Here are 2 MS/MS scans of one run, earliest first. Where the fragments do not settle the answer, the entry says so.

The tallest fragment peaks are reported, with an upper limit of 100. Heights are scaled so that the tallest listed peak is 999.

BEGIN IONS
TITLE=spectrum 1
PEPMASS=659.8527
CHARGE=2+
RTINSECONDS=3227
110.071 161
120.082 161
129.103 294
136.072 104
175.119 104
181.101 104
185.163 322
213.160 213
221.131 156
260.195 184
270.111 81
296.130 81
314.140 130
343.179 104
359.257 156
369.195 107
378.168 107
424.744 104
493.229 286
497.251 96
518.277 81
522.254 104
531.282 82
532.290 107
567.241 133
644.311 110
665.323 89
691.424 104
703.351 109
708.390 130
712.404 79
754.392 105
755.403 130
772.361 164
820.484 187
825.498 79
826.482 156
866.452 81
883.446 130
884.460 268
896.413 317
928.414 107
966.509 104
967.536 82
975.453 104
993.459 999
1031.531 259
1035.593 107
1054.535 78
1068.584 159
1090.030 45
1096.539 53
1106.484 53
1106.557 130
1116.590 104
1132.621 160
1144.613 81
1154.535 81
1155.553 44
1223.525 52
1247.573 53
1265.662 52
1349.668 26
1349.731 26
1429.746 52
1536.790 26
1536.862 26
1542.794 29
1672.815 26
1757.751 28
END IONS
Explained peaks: 175.12 y1, 185.16 a2, 213.16 b2, 567.24 y5, 896.41 y8, 975.45 y9-H2O, 993.46 y9, 1106.56 y10
Match: LVIPSELGYGDR
Posterior probability: 80%
Measured neutral mass: 1317.691 Da

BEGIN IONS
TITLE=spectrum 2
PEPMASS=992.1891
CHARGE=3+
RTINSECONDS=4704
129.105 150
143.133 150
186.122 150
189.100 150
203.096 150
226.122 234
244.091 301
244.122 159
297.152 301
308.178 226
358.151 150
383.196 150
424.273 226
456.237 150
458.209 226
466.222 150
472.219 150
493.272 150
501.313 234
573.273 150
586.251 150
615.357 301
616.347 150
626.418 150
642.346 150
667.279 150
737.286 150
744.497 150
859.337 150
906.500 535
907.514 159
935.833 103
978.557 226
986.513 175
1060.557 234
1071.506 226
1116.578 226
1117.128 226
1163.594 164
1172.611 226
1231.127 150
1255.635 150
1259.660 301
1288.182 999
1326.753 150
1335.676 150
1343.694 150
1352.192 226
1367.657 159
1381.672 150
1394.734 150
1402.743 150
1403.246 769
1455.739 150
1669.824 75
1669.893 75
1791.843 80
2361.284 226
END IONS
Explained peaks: 244.09 internal EGG, 308.18 y6++, 383.20 b4-H2O, 501.31 y5, 615.36 y6, 906.50 y8, 986.51 precursor-NH3+++, 1116.58 b21++, 1172.61 y21-NH3++, 1343.69 y25-NH3++, 1352.19 y25++, 1402.74 y26++, 2361.28 y21
Match: AVTEGGVELSNEERNLLSVAYKNVVGAR
Posterior probability: 90%
PTMs: none
Monoisotopic mass: 2973.5520 Da
Explained intensity: 26%
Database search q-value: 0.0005
Measured neutral mass: 2973.545 Da

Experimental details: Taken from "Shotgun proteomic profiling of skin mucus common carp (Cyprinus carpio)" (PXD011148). Organism(s): Cyprinus carpio. Mucus solubilized in urea/thiourea/CHAPS lysis buffer, sonicated; 1D SDS-PAGE, silver staining, in-gel trypsin digestion; nano-LC on a 25 cm PepMap C18 column, TripleTOF 5600+ with IDA library runs and SWATH quantification. Recorded for this sample: material: skin mucus; treatment: Ichthyophthirius multifiliis exposure by cohabitation; time: 1 day post-exposure; group: exposed 1 day. The proteins were cleaved with trypsin. Mass spectrometer used: TripleTOF 5600.